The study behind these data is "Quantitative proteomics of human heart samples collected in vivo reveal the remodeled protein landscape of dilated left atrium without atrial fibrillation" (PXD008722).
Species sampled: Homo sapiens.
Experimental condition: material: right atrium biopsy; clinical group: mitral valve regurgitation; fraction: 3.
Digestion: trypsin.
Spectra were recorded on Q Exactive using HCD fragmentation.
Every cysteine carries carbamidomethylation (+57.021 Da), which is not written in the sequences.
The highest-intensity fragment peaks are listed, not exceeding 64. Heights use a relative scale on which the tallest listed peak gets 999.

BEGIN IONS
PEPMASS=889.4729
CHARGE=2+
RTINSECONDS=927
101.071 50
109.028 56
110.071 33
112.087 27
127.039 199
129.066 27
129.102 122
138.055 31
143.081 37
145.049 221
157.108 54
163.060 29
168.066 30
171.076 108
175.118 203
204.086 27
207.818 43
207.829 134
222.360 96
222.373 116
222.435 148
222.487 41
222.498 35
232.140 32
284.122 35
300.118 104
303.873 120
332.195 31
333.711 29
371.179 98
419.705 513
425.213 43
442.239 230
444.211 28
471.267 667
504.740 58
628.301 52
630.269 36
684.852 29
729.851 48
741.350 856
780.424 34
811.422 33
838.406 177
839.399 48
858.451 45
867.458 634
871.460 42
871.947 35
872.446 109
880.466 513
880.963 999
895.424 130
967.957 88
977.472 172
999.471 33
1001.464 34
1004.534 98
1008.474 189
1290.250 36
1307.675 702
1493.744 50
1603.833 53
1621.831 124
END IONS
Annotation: 112.09: immonium R-NH3, 157.11: y1-H2O, 175.12: y1, 471.27: b4, 811.42: y16²⁺, 871.46: b8, 880.47: precursor-H2O²⁺, 880.96: precursor-NH3²⁺, 1004.53: y10, 1307.68: y13, 1493.74: y15, 1603.83: b16, 1621.83: y16
Top hit: RKADTTTPTTSAITASR (0.90)
Formula: C72H128N24O28
Intensity explained: 39%
Backbone bonds with an ion: 6 of 16
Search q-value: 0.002
From protein: Bromodomain-containing protein 3 (BRD3, Q15059)
Precursor neutral mass: 1776.931 Da
Stretches of unproven order: A3-D4, T9-S16